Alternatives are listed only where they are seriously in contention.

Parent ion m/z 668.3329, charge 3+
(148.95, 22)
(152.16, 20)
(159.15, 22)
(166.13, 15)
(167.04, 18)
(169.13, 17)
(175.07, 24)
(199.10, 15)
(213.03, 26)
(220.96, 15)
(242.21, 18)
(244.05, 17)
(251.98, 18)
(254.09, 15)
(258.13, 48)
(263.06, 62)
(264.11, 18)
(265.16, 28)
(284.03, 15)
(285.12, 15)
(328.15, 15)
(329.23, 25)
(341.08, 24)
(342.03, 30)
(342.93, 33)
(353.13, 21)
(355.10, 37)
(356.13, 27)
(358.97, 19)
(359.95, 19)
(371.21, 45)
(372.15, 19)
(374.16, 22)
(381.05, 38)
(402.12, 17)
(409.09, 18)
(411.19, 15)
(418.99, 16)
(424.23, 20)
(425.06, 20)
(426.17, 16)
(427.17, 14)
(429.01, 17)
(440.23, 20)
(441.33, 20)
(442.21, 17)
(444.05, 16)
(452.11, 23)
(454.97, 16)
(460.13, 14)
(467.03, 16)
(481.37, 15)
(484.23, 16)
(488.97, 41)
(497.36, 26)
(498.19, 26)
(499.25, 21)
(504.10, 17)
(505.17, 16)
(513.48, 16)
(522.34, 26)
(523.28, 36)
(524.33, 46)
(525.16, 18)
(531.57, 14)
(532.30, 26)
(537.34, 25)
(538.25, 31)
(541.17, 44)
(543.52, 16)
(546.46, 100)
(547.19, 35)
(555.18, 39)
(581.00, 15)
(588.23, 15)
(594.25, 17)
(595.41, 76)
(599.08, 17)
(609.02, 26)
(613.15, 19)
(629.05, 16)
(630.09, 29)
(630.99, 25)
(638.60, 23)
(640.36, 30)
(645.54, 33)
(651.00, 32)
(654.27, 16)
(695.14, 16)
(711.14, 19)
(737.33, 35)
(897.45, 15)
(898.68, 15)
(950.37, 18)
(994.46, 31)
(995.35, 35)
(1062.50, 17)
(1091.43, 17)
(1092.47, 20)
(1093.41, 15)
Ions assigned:
- 175.07: y1
- 538.25: y4
- 995.35: y9
- 1092.47: y10
- 547.19: y10 2+
- 595.41: y11 2+
- 159.15: b2
- 258.13: b3
- 440.23: y4-H3PO4
- 640.36: y6-H3PO4
- 897.45: y9-H3PO4
- 524.33: b12-H2O 2+
- 371.21: y3 or b4
- 1093.41: y10 M+1
Sequence: SAVLDSGLAPPGEAVTS[+79.9663]PVR
Confidence in the match: 0.98
Molecular formula: C83H140N23O32P; Theoretical neutral mass: 2001.9772 Da; Precursor mass error: -0.2 ppm; Bonds covered: 7 of 19; Neutral mass: 2001.977 Da; Stretches of unproven order: S1-A2, L4-A9, G12-T16, S17-V19

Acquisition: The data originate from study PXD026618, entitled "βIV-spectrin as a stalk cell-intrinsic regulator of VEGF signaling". The sample derives from Mus musculus. Recorded for this sample: material: endothelial cells; extract: phosphopeptide enrichment, Fe-NTA. Mass spectrometer: Orbitrap Fusion Lumos. MS2 resolution: low (0.5 m/z tolerance).